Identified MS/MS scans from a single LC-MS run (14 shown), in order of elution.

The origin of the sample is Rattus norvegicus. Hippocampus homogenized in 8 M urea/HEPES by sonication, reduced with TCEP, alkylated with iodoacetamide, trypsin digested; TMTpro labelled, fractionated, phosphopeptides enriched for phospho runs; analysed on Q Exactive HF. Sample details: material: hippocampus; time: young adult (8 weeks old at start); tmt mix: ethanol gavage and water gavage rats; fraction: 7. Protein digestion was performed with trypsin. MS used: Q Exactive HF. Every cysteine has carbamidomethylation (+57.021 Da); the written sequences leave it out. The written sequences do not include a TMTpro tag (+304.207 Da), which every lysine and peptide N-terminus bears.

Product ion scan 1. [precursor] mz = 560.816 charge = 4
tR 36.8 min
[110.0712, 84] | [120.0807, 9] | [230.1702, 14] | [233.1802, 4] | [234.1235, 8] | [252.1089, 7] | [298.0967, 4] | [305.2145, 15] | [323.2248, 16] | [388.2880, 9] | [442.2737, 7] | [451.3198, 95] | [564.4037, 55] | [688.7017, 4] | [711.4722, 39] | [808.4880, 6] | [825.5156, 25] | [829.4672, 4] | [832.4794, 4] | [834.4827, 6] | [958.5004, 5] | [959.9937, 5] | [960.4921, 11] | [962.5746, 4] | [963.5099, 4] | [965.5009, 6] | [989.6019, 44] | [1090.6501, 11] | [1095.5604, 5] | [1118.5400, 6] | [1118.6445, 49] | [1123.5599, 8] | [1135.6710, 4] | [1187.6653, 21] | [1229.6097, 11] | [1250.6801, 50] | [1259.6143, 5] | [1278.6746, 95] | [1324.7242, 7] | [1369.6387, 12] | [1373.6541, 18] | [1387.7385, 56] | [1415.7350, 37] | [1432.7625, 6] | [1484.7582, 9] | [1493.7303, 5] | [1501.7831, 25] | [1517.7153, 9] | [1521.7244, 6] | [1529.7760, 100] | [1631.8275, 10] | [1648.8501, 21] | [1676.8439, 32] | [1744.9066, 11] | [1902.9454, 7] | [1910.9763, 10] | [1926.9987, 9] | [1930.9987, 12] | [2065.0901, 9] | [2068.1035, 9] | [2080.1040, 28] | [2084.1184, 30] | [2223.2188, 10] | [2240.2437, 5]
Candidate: HKDECHNFIK
Confidence: near certain
Lower-ranked matches: nothing close
Labelled peaks:
mz,ion
110.0712,immonium H
120.0807,immonium F
252.1089,internal HN
298.0967,internal CH
305.2145,tag ion
442.2737,b1
451.3198,y1
564.4037,y2
711.4722,y3
808.4880,y4-NH3
825.5156,y4
962.5746,y5
989.6019,b3
1090.6501,a4
1118.6445,b4
1250.6801,a5
1278.6746,b5
1387.7385,a6
1415.7350,b6
1501.7831,a7
1529.7760,b7
1648.8501,a8
1676.8439,b8
2240.2437,parent

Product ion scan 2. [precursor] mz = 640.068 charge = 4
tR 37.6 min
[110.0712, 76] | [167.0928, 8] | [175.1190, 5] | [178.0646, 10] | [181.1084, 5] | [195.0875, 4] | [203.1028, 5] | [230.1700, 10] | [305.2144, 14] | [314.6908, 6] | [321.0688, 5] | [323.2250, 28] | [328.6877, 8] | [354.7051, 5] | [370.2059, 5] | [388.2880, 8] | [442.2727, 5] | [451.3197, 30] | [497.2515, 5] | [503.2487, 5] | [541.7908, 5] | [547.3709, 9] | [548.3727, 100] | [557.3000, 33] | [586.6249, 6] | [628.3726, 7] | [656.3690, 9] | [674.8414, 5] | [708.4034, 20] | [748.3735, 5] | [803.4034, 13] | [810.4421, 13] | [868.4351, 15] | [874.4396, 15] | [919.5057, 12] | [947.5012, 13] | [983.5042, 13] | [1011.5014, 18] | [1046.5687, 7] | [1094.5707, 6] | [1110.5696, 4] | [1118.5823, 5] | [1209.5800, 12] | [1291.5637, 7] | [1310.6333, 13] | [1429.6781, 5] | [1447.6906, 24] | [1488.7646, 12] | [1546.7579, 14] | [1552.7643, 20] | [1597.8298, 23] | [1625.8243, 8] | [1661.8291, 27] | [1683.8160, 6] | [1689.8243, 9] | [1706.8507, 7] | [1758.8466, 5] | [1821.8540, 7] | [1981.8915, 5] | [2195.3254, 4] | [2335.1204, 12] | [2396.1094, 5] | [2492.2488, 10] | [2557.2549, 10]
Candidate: HDVM[Oxidation]AHVHTFGHCCPK
Confidence: near certain
Lower-ranked matches: nothing close
Labelled peaks:
mz,ion
110.0712,immonium H
167.0928,internal GH-CO
195.0875,internal GH
305.2144,tag ion
321.0688,internal CC
328.6877,b3 2+
354.7051,y3 2+
442.2727,b1
451.3197,y1
497.2515,b6-H2O 2+
503.2487,y5 2+
548.3727,y2
557.3000,b2
628.3726,a3
656.3690,b3
674.8414,b9 2+
708.4034,y3
748.3735,b10 2+
803.4034,b4
810.4421,b5-CH4SO
868.4351,y4
874.4396,b5
947.5012,b6-CH4SO
983.5042,a6
1011.5014,b6
1046.5687,b7-CH4SO
1110.5696,b7
1209.5800,y7
1310.6333,y8
1429.6781,y9-H2O
1447.6906,y9
1488.7646,b11-CH4SO
1546.7579,y10
1552.7643,b11
1625.8243,b12-CH4SO
1661.8291,a12
1683.8160,y11
1689.8243,b12
2557.2549,parent

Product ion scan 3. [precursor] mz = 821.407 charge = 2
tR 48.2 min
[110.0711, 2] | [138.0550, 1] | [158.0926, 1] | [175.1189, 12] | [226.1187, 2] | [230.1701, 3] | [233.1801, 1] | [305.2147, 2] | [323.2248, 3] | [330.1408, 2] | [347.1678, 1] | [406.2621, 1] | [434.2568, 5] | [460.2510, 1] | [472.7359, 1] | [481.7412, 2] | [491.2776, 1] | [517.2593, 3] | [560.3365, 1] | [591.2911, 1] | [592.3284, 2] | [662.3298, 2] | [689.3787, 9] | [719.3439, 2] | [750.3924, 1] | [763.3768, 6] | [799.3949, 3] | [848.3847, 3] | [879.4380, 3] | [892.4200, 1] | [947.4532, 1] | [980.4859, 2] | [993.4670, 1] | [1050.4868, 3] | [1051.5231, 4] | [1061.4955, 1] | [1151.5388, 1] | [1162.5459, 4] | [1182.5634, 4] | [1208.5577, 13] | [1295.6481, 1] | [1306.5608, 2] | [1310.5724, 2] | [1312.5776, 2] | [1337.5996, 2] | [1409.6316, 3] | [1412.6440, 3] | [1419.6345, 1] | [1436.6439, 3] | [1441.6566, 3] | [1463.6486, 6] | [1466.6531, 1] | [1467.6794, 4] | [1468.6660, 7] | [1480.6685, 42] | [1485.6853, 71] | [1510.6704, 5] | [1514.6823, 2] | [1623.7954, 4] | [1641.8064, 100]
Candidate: EGTGTETAMIGDR
Confidence: near certain
Lower-ranked matches: nothing close
Labelled peaks:
mz,ion
158.0926,y1-NH3
175.1189,y1
305.2147,tag ion
330.1408,y3-NH3
347.1678,y3
406.2621,a1
434.2568,b1
460.2510,y4
491.2776,b2
591.2911,y5
592.3284,b3
662.3298,y6
750.3924,b5
763.3768,y7
879.4380,b6
892.4200,y8
980.4859,b7
993.4670,y9
1050.4868,y10
1051.5231,b8
1151.5388,y11
1182.5634,b9
1208.5577,y12
1295.6481,b10
1641.8064,parent

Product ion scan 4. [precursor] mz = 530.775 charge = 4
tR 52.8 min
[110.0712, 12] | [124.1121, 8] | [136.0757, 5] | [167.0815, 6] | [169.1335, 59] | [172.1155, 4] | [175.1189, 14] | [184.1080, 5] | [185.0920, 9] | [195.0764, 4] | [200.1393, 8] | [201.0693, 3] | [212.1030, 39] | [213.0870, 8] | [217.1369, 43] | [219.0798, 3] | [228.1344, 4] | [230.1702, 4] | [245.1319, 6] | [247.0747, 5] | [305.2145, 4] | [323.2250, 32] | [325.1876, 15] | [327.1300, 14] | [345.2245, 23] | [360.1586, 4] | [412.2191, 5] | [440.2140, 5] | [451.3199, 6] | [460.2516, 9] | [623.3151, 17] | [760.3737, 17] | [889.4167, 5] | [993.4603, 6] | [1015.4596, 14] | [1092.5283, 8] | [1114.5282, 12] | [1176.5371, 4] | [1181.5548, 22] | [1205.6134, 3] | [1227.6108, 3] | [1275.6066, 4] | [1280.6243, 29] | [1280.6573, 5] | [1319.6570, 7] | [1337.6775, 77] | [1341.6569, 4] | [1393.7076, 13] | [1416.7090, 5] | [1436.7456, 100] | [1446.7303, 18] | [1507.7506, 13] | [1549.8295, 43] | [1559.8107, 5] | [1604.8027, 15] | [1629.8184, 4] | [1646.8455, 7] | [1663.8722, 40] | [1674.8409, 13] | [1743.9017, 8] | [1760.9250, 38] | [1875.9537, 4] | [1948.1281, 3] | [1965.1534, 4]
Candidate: IMDPNIVGSEHYDVAR
Confidence: very likely
Lower-ranked matches: nothing close
Labelled peaks:
mz,ion
110.0712,immonium H
136.0757,immonium Y
175.1189,y1
305.2145,tag ion
345.2245,y3
460.2516,y4
623.3151,y5
760.3737,y6
889.4167,y7
1015.4596,y9-H2O
1114.5282,y10-H2O
1227.6108,y11-H2O
1341.6569,y12-H2O

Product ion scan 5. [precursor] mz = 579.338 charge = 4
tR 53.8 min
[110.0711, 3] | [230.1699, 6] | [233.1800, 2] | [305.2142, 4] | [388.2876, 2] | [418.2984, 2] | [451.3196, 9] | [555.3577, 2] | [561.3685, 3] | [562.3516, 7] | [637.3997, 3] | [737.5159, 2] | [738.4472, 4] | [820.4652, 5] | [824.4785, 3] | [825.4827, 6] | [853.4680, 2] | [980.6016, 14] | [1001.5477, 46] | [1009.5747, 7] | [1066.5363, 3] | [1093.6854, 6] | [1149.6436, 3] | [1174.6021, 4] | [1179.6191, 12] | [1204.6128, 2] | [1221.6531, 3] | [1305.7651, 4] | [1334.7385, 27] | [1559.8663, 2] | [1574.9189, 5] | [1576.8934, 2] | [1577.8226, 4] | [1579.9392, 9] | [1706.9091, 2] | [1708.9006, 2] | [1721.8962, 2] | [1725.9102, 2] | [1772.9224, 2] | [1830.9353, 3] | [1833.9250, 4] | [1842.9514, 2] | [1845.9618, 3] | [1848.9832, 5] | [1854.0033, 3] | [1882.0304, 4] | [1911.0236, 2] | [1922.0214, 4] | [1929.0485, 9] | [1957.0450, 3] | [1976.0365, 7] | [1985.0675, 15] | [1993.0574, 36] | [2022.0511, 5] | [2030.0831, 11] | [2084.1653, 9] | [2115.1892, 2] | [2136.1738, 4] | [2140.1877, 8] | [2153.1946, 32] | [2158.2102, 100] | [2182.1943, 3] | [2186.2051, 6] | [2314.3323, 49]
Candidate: KAGDLPDRDTWK
Confidence: near certain
Lower-ranked matches: nothing close
Labelled peaks:
mz,ion
305.2142,tag ion
451.3196,y1
637.3997,y2
737.5159,b1
738.4472,y3
853.4680,y4
980.6016,b4
1009.5747,y5
1093.6854,b5
1221.6531,y7
1305.7651,b7
1334.7385,y8
1559.8663,b9-NH3
1576.8934,b9
1577.8226,y11
2314.3323,parent

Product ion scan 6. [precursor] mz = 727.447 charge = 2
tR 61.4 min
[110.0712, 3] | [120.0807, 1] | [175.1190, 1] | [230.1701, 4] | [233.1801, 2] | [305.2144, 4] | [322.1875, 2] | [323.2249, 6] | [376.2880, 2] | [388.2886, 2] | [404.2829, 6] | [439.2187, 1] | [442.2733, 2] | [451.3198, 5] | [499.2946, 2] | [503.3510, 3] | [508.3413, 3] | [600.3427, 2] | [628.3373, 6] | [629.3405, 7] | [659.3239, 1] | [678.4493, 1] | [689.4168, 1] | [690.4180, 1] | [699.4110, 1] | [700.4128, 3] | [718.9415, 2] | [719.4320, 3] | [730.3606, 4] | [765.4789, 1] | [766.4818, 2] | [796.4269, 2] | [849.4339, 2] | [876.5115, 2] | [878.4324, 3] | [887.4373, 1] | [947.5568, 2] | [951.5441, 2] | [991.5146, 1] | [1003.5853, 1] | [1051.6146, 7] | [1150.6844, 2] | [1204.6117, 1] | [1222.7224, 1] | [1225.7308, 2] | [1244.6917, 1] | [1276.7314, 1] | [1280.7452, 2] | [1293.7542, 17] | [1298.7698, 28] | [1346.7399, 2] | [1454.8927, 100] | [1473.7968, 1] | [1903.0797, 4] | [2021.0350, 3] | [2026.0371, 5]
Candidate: VVGESGLGK
Confidence: very likely
Lower-ranked matches: nothing close
Labelled peaks:
mz,ion
305.2144,tag ion
376.2880,a1
404.2829,b1
451.3198,y1
503.3510,b2
508.3413,y2
678.4493,y4
689.4168,b4
765.4789,y5
876.5115,y6-H2O
951.5441,y7

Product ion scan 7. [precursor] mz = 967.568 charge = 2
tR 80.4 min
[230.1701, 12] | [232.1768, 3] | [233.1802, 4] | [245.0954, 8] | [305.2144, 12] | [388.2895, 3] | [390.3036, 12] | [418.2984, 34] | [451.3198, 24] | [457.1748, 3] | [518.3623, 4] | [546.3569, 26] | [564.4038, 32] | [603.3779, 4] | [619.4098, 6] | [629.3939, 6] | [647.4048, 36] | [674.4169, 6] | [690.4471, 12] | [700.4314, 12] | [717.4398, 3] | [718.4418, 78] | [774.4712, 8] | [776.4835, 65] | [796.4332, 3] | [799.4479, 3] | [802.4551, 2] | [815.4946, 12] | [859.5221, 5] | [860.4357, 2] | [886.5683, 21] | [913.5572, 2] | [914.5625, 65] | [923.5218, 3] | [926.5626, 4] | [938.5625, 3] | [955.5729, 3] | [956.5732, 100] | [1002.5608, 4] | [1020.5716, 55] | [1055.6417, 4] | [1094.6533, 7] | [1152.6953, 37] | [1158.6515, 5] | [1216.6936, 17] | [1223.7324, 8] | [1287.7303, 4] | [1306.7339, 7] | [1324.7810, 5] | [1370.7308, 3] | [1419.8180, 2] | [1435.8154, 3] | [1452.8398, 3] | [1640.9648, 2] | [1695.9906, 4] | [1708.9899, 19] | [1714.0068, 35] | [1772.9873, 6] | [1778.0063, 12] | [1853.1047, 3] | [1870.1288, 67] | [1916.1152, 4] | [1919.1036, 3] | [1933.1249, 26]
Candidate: LQTAPVPM[Oxidation]PDLK
Confidence: near certain
Lower-ranked matches: nothing close
Labelled peaks:
mz,ion
245.0954,internal PM[Oxidation]
305.2144,tag ion
390.3036,a1
418.2984,b1
451.3198,y1
457.1748,internal PM[Oxidation]PD
518.3623,a2
546.3569,b2
564.4038,y2
619.4098,a3
629.3939,b3-H2O
647.4048,b3
690.4471,a4
700.4314,b4-H2O
718.4418,b4
776.4835,y4
815.4946,b5
859.5221,y5-CH4SO
886.5683,a6
914.5625,b6
923.5218,y5
956.5732,y6-CH4SO
1002.5608,y6-H2O
1020.5716,y6
1055.6417,y7-CH4SO
1094.6533,b8-CH4SO
1152.6953,y8-CH4SO
1158.6515,b8
1216.6936,y8
1223.7324,y9-CH4SO
1287.7303,y9
1306.7339,b10-CH4SO
1324.7810,y10-CH4SO
1370.7308,b10
1419.8180,b11-CH4SO
1452.8398,y11-CH4SO

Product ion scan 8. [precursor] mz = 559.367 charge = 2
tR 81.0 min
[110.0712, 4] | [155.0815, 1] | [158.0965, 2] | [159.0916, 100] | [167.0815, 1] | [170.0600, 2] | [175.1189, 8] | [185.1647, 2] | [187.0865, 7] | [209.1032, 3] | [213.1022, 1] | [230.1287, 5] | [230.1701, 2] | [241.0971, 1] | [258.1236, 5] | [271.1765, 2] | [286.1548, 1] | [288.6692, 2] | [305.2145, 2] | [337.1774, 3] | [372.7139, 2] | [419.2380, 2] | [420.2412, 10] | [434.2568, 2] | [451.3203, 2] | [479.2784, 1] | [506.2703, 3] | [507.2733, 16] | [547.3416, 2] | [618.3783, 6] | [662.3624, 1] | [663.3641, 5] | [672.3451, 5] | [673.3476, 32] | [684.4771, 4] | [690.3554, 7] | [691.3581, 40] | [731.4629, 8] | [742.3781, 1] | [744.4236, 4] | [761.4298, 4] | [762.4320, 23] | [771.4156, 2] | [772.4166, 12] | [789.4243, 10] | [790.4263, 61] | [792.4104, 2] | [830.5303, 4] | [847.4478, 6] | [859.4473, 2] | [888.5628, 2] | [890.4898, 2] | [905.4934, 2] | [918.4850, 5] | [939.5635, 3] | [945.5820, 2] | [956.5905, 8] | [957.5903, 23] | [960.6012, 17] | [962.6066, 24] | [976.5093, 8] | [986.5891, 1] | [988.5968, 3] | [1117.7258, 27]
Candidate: ELALVIR
Confidence: very likely
Lower-ranked matches: nothing close
Labelled peaks:
mz,ion
175.1189,y1
271.1765,y2-NH3
305.2145,tag ion
434.2568,b1
547.3416,b2
618.3783,b3
684.4771,y6
731.4629,b4
830.5303,b5
1117.7258,parent

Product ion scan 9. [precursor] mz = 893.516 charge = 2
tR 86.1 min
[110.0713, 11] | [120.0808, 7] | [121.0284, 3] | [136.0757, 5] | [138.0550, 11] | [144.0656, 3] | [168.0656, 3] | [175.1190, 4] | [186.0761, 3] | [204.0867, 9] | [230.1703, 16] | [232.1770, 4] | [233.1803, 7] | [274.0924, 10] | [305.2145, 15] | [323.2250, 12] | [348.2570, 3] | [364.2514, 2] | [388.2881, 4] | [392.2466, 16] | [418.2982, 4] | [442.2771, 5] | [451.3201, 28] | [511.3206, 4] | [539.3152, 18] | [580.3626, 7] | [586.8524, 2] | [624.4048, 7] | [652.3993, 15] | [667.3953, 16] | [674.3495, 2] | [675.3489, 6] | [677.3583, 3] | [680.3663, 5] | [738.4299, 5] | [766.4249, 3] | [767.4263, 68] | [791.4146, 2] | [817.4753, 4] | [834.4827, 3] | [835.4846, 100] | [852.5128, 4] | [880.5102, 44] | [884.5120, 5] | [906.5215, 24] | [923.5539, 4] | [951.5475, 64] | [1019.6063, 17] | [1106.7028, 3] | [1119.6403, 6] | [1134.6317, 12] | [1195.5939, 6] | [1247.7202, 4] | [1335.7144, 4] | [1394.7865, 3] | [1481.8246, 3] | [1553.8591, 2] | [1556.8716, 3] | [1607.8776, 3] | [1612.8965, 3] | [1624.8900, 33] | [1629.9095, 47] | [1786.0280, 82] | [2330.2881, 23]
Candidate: SFIDLAPASEK
Confidence: near certain
Lower-ranked matches: nothing close
Labelled peaks:
mz,ion
120.0808,immonium F
305.2145,tag ion
364.2514,a1
392.2466,b1
451.3201,y1
511.3206,a2
539.3152,b2
580.3626,y2
624.4048,a3
652.3993,b3
667.3953,y3
738.4299,y4
767.4263,b4
817.4753,y5-H2O
835.4846,y5
852.5128,a5
880.5102,b5
884.5120,parent-H2O 2+
906.5215,y6
923.5539,a6
951.5475,b6
1019.6063,y7
1119.6403,b8
1134.6317,y8
1247.7202,y9
1335.7144,b10
1394.7865,y10
1786.0280,parent

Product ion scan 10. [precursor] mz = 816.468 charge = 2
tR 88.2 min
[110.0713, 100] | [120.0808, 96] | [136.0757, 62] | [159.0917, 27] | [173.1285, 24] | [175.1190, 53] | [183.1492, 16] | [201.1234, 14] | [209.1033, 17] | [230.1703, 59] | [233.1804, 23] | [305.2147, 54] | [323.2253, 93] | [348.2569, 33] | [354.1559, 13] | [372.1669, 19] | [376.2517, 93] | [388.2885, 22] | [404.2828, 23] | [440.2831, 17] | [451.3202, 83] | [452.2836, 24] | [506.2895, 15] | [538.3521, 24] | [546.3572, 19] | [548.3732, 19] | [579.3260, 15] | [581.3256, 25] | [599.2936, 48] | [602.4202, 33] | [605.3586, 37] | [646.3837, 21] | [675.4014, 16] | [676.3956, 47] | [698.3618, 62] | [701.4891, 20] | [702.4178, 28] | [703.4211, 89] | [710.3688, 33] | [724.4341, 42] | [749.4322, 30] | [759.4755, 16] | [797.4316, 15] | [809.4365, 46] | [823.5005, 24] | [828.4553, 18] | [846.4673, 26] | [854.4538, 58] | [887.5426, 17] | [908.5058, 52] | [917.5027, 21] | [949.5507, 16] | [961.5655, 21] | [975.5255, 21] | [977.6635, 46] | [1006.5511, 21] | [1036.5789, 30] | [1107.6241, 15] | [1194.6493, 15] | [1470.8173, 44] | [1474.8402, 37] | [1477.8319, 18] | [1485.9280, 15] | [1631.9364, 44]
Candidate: FEEVVWSK
Confidence: near certain
Lower-ranked matches: nothing close
Labelled peaks:
mz,ion
120.0808,immonium F
159.0917,immonium W
305.2147,tag ion
451.3202,y1
452.2836,b1
538.3521,y2
581.3256,b2
710.3688,b3
724.4341,y3
809.4365,b4
823.5005,y4
908.5058,b5
1631.9364,parent

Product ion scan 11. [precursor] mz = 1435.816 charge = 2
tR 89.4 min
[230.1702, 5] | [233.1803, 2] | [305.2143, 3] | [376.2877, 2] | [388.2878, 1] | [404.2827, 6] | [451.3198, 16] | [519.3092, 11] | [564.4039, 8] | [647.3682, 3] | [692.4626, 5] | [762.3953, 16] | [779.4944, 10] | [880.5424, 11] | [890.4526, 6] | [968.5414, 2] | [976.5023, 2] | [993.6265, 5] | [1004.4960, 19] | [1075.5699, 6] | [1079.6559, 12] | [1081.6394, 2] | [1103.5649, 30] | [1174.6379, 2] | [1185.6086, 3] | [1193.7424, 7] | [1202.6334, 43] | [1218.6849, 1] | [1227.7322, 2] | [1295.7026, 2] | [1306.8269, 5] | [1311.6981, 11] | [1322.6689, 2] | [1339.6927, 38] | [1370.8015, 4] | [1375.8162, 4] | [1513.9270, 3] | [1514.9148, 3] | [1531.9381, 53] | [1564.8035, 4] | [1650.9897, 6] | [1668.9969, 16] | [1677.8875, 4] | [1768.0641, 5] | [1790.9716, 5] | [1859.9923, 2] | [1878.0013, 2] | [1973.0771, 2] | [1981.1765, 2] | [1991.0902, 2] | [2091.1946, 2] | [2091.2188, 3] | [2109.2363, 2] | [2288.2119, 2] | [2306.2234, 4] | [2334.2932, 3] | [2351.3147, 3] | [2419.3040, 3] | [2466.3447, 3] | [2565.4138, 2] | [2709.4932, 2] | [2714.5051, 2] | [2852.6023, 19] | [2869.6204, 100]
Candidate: VDQDQNVVHPQLLSLTSQLK
Confidence: near certain
Lower-ranked matches: nothing close
Labelled peaks:
mz,ion
305.2143,tag ion
376.2877,a1
404.2827,b1
451.3198,y1
519.3092,b2
564.4039,y2
647.3682,b3
692.4626,y3
762.3953,b4
779.4944,y4
880.5424,y5
890.4526,b5
976.5023,a6
993.6265,y6
1004.4960,b6
1075.5699,a7
1103.5649,b7
1174.6379,a8
1185.6086,b8-NH3
1193.7424,y8
1202.6334,b8
1306.8269,y9
1311.6981,a9
1322.6689,b9-NH3
1339.6927,b9
1513.9270,y11-H2O
1514.9148,y11-NH3
1531.9381,y11
1564.8035,b11
1650.9897,y12-H2O
1668.9969,y12
1677.8875,b12
1768.0641,y13
1790.9716,b13
1859.9923,b14-H2O
1878.0013,b14
1973.0771,b15-H2O
1981.1765,y15
1991.0902,b15
2091.2188,y16-H2O
2109.2363,y16
2334.2932,y18-H2O

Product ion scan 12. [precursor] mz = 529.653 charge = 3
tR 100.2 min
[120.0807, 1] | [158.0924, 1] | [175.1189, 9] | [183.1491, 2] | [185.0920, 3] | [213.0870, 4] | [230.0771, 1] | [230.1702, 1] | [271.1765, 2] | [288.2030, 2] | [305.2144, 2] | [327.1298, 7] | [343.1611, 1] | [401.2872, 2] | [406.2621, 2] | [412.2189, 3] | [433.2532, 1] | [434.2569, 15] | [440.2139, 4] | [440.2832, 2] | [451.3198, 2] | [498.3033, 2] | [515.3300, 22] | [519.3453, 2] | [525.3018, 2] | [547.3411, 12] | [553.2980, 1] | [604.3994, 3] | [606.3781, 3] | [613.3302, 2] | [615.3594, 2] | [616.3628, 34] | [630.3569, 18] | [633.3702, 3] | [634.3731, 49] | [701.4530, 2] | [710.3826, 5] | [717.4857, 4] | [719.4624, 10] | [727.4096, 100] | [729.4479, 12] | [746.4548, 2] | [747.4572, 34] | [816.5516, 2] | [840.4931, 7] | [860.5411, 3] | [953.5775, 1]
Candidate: EISLLPDNLLR
Confidence: near certain
Lower-ranked matches: nothing close
Labelled peaks:
mz,ion
158.0924,y1-NH3
175.1189,y1
185.0920,internal PD-CO
213.0870,internal PD
230.0771,internal DN
271.1765,y2-NH3
288.2030,y2
305.2144,tag ion
327.1298,internal PDN
343.1611,internal DNL
401.2872,y3
406.2621,a1
434.2569,b1
440.2139,internal LPDN
498.3033,y4-NH3
515.3300,y4
519.3453,a2
547.3411,b2
553.2980,internal PDNLL
606.3781,a3
613.3302,y5-NH3
616.3628,b3-H2O
630.3569,y5
634.3731,b3
710.3826,y6-NH3
719.4624,a4
727.4096,y6
729.4479,b4-H2O
747.4572,b4
840.4931,y7
860.5411,b5
953.5775,y8

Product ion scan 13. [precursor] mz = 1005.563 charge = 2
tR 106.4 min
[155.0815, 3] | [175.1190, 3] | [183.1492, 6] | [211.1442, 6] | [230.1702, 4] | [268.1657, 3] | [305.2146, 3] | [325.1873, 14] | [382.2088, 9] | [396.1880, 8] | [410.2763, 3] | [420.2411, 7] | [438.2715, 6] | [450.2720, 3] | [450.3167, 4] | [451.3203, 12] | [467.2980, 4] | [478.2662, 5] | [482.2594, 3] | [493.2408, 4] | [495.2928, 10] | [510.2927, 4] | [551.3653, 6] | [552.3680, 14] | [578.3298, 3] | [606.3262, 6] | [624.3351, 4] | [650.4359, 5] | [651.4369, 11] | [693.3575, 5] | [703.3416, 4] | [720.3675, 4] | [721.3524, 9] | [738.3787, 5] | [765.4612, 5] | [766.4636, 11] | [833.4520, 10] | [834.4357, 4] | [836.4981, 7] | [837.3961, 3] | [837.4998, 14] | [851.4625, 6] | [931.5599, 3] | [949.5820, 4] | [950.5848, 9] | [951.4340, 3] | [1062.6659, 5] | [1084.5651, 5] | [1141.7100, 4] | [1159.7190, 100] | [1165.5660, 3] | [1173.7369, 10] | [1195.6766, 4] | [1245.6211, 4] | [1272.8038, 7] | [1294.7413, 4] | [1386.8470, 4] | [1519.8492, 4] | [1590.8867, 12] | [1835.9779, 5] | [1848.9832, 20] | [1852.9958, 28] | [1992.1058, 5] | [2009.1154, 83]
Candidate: DAGSSDNITVIVVFLR
Confidence: very likely
Lower-ranked matches: nothing close
Labelled peaks:
mz,ion
175.1190,y1
305.2146,tag ion
420.2411,b1
837.3961,b6
951.4340,b7
1165.5660,b9
1173.7369,y10
1519.8492,y14
1590.8867,y15

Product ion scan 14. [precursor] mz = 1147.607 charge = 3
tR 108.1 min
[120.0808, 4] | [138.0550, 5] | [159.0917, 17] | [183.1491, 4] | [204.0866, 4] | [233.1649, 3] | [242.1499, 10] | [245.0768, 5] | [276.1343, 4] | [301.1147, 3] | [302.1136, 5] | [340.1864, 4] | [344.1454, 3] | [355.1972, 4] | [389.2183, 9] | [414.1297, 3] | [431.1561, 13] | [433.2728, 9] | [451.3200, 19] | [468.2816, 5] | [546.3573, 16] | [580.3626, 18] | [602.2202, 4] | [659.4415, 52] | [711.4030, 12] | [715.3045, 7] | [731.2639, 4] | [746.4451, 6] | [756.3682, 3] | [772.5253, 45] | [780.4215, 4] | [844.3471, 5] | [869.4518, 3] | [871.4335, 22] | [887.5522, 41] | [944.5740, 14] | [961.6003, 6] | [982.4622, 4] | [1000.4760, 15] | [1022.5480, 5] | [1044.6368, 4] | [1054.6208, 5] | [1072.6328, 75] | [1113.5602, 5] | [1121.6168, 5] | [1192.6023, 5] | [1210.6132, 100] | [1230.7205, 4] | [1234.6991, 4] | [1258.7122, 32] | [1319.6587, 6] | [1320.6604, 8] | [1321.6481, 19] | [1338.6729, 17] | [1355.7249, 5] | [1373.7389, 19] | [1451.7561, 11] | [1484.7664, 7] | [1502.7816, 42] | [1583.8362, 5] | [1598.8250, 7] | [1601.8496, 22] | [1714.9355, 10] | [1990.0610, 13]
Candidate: QLILDGQWDEVLQFIQPLECMEK
Confidence: near certain
Lower-ranked matches: nothing close
Labelled peaks:
mz,ion
120.0808,immonium F
159.0917,immonium W
242.1499,internal LQ
245.0768,internal DE
276.1343,internal QF
301.1147,internal DGQ
302.1136,internal WD
340.1864,internal PLE
344.1454,internal DEV
389.2183,internal LQF
431.1561,internal WDE
433.2728,b1
451.3200,y1
546.3573,b2
580.3626,y2
659.4415,b3
711.4030,y3
772.5253,b4
871.4335,y4
887.5522,b5
944.5740,b6
982.4622,y5-H2O
1000.4760,y5
1044.6368,a7
1054.6208,b7-H2O
1072.6328,b7
1113.5602,y6
1192.6023,y7-H2O
1210.6132,y7
1230.7205,a8
1258.7122,b8
1320.6604,y8-H2O
1321.6481,y8-NH3
1338.6729,y8
1355.7249,b9-H2O
1373.7389,b9
1451.7561,y9
1484.7664,b10-H2O
1502.7816,b10
1583.8362,b11-H2O
1598.8250,y10
1601.8496,b11
1714.9355,b12
1990.0610,b14